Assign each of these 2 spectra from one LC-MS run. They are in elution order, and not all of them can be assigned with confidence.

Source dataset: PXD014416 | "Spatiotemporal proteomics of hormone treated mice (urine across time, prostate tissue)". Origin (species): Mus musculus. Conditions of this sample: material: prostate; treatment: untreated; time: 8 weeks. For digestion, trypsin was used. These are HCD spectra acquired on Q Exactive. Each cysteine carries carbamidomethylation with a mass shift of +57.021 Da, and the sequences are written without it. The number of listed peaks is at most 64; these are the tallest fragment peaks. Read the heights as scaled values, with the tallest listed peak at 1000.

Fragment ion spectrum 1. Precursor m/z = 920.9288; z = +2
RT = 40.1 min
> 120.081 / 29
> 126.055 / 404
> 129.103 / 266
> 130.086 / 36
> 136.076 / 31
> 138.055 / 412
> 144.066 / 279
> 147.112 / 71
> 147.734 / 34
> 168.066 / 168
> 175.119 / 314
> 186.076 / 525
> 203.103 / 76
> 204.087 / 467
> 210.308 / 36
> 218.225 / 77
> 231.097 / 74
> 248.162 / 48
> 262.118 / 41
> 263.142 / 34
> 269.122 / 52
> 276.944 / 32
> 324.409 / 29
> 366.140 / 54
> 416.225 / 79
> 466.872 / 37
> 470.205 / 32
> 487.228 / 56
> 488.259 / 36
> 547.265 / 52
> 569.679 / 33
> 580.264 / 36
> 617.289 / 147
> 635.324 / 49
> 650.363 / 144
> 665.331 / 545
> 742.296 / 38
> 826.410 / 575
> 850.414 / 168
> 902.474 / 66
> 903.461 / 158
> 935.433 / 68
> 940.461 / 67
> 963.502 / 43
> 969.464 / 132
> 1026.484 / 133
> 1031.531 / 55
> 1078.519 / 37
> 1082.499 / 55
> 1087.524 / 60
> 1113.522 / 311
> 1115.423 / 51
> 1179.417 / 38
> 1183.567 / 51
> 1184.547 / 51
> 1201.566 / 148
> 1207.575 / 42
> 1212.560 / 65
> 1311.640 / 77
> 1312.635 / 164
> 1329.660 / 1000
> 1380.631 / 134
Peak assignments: no ion series assigned
Assignment: not identified

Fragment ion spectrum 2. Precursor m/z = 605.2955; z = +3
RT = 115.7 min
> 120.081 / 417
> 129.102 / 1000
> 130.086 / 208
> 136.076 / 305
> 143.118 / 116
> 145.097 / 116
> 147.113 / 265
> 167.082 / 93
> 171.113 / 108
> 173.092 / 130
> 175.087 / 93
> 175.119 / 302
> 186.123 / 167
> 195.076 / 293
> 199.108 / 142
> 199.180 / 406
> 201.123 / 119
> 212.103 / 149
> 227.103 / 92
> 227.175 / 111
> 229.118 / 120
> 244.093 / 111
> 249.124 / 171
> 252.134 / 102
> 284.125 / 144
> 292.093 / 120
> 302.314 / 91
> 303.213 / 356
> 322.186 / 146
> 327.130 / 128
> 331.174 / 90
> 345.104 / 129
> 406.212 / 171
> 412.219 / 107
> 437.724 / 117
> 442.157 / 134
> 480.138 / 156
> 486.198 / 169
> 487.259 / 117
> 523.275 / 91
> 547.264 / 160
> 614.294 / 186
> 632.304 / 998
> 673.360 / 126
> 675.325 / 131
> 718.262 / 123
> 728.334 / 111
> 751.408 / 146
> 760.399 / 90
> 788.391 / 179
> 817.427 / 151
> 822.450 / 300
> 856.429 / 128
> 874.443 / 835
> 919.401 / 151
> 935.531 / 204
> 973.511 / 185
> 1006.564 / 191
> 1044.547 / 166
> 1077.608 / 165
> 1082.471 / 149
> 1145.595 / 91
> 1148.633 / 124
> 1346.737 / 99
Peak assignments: no ion series assigned
Assignment: no confident match